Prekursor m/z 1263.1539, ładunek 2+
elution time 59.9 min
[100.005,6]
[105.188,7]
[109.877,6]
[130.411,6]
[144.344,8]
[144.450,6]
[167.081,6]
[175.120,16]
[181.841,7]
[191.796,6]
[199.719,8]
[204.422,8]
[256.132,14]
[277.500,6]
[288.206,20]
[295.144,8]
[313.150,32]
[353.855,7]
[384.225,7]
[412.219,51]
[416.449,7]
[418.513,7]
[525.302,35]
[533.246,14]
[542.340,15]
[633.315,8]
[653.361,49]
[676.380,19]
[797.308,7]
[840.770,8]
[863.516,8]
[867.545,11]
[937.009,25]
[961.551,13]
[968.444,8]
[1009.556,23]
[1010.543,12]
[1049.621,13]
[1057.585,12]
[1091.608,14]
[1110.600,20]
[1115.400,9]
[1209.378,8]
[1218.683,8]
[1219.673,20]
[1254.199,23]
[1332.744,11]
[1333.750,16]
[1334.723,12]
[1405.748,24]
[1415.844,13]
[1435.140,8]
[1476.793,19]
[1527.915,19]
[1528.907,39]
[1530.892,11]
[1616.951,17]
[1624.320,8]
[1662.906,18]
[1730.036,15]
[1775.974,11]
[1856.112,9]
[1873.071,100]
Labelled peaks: [(412.219, "b4"), (653.361, "b6"), (525.302, "b5"), (313.150, "b3"), (288.206, "y2"), (175.120, "y1"), (295.144, "b3-H2O"), (863.516, "b8"), (384.225, "a4"), (167.081, "b2-H2O")]
Peptide call: PSQVLQPLWAASHTPDFFGSALR
Estimated confidence: very likely
PTMs: none | Elemental formula: C117H173N31O32 | Calculated monoisotopic mass: 2524.2863 Da | Intensity explained: 24% | Backbone bonds with an ion: 7 of 22 | Taxon: Homo sapiens | Observed mass: 2524.293 Da | Stretches of unproven order: P1-Q3, P7-L8, W9-A21

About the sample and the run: The sample was obtained from Homo sapiens. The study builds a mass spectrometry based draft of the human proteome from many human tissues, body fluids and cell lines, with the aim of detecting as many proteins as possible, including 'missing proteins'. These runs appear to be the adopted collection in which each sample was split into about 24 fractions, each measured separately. The peptides result from digestion with trypsin. Fragmentation method: HCD.